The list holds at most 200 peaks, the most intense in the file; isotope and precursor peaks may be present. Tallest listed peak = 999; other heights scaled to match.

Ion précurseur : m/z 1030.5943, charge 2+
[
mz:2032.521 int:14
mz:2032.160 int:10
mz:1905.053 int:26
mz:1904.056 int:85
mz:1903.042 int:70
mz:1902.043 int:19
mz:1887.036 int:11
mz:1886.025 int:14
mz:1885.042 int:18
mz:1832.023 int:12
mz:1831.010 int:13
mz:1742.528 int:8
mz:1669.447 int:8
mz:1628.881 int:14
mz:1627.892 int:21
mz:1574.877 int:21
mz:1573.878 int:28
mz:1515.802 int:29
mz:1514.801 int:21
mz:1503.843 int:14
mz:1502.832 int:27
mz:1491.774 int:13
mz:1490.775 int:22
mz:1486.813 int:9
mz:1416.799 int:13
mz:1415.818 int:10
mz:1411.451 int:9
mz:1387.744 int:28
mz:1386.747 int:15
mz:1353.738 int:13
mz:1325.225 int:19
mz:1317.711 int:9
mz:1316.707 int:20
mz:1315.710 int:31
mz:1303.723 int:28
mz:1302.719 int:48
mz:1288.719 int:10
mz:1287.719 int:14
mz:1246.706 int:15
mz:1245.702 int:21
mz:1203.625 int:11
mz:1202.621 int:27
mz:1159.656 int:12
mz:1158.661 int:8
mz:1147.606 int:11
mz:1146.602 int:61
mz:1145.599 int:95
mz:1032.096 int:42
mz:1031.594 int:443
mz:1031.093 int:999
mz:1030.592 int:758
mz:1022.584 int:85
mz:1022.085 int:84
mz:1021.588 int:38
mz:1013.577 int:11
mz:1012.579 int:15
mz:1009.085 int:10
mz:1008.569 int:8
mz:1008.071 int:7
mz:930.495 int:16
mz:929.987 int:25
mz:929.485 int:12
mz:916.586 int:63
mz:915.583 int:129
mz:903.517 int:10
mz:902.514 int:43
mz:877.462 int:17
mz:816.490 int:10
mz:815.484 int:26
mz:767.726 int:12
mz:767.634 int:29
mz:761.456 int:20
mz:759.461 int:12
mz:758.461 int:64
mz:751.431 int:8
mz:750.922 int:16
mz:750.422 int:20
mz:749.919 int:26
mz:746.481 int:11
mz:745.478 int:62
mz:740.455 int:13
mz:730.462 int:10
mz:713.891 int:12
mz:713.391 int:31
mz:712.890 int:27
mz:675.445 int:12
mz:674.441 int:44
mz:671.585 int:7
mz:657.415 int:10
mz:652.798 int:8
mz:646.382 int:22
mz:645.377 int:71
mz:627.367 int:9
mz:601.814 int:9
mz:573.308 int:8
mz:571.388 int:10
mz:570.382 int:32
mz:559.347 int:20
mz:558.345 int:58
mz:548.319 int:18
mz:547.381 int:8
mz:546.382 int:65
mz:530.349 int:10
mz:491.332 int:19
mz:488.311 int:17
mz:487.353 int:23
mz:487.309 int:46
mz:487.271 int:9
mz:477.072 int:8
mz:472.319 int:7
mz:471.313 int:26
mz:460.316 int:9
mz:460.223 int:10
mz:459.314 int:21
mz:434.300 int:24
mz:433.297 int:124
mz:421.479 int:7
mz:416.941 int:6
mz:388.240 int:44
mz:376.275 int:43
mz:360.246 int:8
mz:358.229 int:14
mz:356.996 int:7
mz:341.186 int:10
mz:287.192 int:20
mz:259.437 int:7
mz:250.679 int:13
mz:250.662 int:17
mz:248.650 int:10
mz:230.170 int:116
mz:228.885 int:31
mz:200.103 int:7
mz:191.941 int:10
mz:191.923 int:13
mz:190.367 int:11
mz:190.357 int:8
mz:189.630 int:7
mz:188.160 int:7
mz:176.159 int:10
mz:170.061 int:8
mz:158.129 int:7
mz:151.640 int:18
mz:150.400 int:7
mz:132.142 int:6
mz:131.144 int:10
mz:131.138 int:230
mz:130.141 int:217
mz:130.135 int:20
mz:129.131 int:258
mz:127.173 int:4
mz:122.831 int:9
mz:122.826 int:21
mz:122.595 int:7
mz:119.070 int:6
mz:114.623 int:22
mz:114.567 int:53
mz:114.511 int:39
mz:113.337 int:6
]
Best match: (tmt)-GTVASLGSQDGIAQIGK(tmt) - 99%
Modified residues: a TMT 6/10/11-plex tag on the N-terminus and a TMT 6/10/11-plex tag on K17
Molecular formula: C83[13C]8H156N22[15N]2O29
Monoisotopic mass: 2059.1679 Da
Explained intensity: 79%
Bond coverage: 15 of 16
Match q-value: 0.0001
Measured neutral mass: 2059.174 Da
Ions assigned: 129.131 reporter | 130.135 reporter | 130.141 reporter | 131.138 reporter | 131.144 reporter | 132.142 reporter isotope | 200.103 internal AQ | 230.170 intact tag | 287.192 b1 | 360.246 a2 | 376.275 y1 | 388.240 b2 | 433.297 y2 | 434.300 y2 isotope | 459.314 a3 | 460.316 a3 isotope | 487.309 b3 | 488.311 b3 isotope | 530.349 a4 | 546.382 y3 | 547.381 y3 isotope | 558.345 b4 | 559.347 b4 isotope | 627.367 b5-H2O | 645.377 b5 | 646.382 b5 isotope | 657.415 y4-NH3 | 674.441 y4 | 675.445 y4 isotope | 730.462 a6 | 740.455 b6-H2O | 745.478 y5 | 746.481 y5 isotope | 758.461 b6 | 759.461 b6 isotope | 815.484 b7 | 816.490 b7 isotope | 902.514 b8 | 903.517 b8 isotope | 915.583 y7 | 916.586 y7 isotope | 1021.588 p-H2O²⁺ | 1022.085 p-NH3²⁺ | 1022.584 p-NH3²⁺ isotope | 1030.592 p²⁺ | 1031.093 p²⁺ isotope | 1031.594 p²⁺ 2nd isotope | 1032.096 p²⁺ 3rd isotope | 1145.599 b10 | 1146.602 b10 isotope | 1147.606 b10 2nd isotope | 1158.661 y9 | 1202.621 b11 | 1203.625 b11 isotope | 1245.702 y10 | 1246.706 y10 isotope | 1287.719 a12 | 1288.719 a12 isotope | 1302.719 y11 | 1303.723 y11 isotope | 1315.710 b12 | 1316.707 b12 isotope | 1317.711 b12 2nd isotope | 1386.747 b13 | 1415.818 y12 | 1486.813 a14 | 1502.832 y13 | 1503.843 y13 isotope | 1514.801 b14 | 1515.802 b14 isotope | 1573.878 y14 | 1574.877 y14 isotope | 1627.892 b15

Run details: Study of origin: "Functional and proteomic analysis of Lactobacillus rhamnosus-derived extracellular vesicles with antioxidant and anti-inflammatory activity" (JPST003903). Source organism: Lacticaseibacillus rhamnosus. The sample: strain: BS-Pro-8 (KCTC 15876BP); material: bacterial vesicles (extracellular vesicles and cell-derived vesicles, pooled); method: TMT 6-plex, nano-LC C18, Orbitrap Exploris 480; tmt channels: extracellular vesicles and cell-derived vesicles. The digestion used trypsin. Spectra were acquired by HCD fragmentation.